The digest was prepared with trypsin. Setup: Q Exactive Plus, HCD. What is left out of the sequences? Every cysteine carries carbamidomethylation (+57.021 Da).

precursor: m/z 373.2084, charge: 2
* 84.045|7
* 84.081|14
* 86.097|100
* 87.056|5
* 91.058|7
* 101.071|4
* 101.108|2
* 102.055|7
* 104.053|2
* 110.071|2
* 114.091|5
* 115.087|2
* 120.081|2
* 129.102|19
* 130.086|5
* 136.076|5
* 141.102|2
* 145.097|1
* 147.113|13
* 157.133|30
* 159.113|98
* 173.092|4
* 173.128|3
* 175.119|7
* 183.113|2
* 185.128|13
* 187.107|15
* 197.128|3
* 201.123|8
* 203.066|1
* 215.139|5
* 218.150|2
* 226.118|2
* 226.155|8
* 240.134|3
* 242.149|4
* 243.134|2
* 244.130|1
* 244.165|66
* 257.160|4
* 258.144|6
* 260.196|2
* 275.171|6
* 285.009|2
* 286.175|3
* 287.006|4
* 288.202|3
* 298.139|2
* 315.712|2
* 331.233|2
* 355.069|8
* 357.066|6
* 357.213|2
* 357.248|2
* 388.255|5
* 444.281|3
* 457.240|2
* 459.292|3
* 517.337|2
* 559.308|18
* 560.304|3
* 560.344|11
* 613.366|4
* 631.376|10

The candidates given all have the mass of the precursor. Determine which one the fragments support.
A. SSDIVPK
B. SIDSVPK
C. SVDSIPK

Best fit: C
In terms of matched b and y ions, the counts are 3 for A, 3 for B and 6 for C.

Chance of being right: 99%
Fragment annotation:
- 84.08: imm(K-NH3)
- 86.10: imm(L/I)
- 101.11: imm(K)
- 129.10: y1-H2O
- 130.09: y1-NH3
- 147.11: y1
- 159.11: a2
- 173.13: SI-CO internal
- 183.11: SI-H2O internal
- 187.11: b2
- 201.12: SI internal
- 203.07: DS internal
- 226.16: y2-H2O
- 244.17: y2
- 357.25: y3
- 444.28: y4
- 559.31: y5
Further peaks fit a co-eluting peptide: LATALQK/2 at m/z 372.73, with b2 185.13, y2 275.17, b3 286.18, b4 357.21, y3 388.26, y4 459.29, y6 631.38